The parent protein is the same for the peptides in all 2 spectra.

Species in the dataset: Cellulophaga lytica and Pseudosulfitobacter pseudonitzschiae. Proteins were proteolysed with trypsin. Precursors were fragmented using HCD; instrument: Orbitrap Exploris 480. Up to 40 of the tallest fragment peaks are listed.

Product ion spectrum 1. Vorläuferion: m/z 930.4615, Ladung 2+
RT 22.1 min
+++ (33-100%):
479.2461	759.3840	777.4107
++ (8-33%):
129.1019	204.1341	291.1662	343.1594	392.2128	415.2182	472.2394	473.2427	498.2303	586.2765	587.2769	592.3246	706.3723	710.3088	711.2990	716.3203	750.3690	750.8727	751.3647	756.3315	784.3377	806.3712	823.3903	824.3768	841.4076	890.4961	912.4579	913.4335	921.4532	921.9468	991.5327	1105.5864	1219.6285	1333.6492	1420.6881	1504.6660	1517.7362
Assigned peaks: 204.1341 (y2) | 291.1662 (y3) | 392.2128 (y4) | 479.2461 (y5) | 592.3246 (y6) | 706.3723 (y7) | 777.4107 (y8) | 890.4961 (y9) | 991.5327 (y10) | 1105.5864 (y11) | 1219.6285 (y12) | 1333.6492 (y13) | 1420.6881 (y14) | 1517.7362 (y15) | 759.3840 (y15^2+) | 343.1594 (b4) | 129.1019 (y1-18) | 750.3690 (y15-18^2+) | 750.8727 (y15-17^2+) | 921.4532 (precursor-18^2+) | 921.9468 (precursor-17^2+)
Interpretation: IGGDPSNNNTLANISTSGK (secure, 99%)

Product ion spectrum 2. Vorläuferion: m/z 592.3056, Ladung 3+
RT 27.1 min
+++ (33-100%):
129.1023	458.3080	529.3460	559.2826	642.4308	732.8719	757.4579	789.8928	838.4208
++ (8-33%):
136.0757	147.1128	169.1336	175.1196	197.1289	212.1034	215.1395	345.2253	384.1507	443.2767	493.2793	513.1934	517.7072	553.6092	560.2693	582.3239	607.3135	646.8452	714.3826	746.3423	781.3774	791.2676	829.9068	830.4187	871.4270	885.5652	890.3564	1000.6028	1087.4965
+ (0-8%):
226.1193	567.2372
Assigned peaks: 175.1196 (y1) | 345.2253 (y3) | 458.3080 (y4) | 529.3460 (y5) | 642.4308 (y6) | 757.4579 (y7) | 443.2767 (y8^2+) | 582.3239 (y10^2+) | 646.8452 (y11^2+) | 732.8719 (y13^2+) | 789.8928 (y14^2+) | 838.4208 (y15^2+) | 559.2826 (y15^3+) | 197.1289 (b2) | 890.3564 (b8) | 567.2372 (b10^2+) | 781.3774 (y14-17^2+) | 829.9068 (y15-17^2+) | 169.1336 (a2) | 212.1034 (internal-PN) | 384.1507 (internal-PNGD) | 513.1934 (internal-PNGDE) | 136.0757 (imm. Y)
Interpretation: VPNGDEYDKDIALGIR (secure, 99%)

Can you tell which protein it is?
Peptidase S8 and S53 subtilisin kexin sedolisin (Celly_1303, F0RH90, Cellulophaga lytica).

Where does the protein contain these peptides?
VPNGDEYDKDIALGIR (325-340), IGGDPSNNNTLANISTSGK (507-525).

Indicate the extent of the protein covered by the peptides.
They cover 35 of 546 residues (6%).